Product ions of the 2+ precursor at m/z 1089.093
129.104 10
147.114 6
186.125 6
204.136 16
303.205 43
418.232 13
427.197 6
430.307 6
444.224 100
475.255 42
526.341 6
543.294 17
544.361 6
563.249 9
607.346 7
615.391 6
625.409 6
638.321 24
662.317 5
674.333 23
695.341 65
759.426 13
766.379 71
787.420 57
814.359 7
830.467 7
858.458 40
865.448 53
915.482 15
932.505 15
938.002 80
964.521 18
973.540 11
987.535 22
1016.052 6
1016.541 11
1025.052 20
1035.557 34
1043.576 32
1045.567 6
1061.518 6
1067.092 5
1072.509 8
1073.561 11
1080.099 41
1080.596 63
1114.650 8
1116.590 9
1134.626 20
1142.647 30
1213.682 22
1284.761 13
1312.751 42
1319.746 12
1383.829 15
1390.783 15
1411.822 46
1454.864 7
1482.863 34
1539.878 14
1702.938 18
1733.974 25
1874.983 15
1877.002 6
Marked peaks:
147.114,y1 +K
204.136,y2 +G
303.205,y3 +V
418.232,y4 +D
475.255,y5 +G
638.321,y6 +Y
695.341,y7 +G
766.379,y8 +A
865.448,y9 +V
964.521,y10 +V
1035.557,y11 +A
1134.626,y12 +V
1319.746,y14 +GK
1390.783,y15 +A
1733.974,y18 +VMI
444.224,b4
543.294,b5 +V
674.333,b6 +M
787.420,b7 +I
858.458,b8 +A
915.482,b9 +G
1043.576,b10 +K
1142.647,b11 +V
1213.682,b12 +A
607.346,b12++
1312.751,b13 +V
1411.822,b14 +V
1482.863,b15 +A
1539.878,b16 +G
1702.938,b17 +Y
1874.983,b19 +GD
938.002,b19++
987.535,b20++ +V
1016.052,b21++ +G
129.104,y1-H2O
186.125,y2-H2O
427.197,b4-NH3
759.426,a7
830.467,a8
1114.650,a11
1284.761,a13
1383.829,a14
1454.864,a15
1080.099,precursor-H2O++
1080.596,precursor-NH3++
Potential peptides:
* RATDVMIAGKVAVVAGYGDVGK, 99%
Mods: none
Monoisotopic mass: 2176.1674 Da
Bonds covered: 18 of 21
Residues whose order the peaks leave open: R1-D4

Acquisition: The sample was sourced from Homo sapiens. The protease used was trypsin. Frag. method: HCD.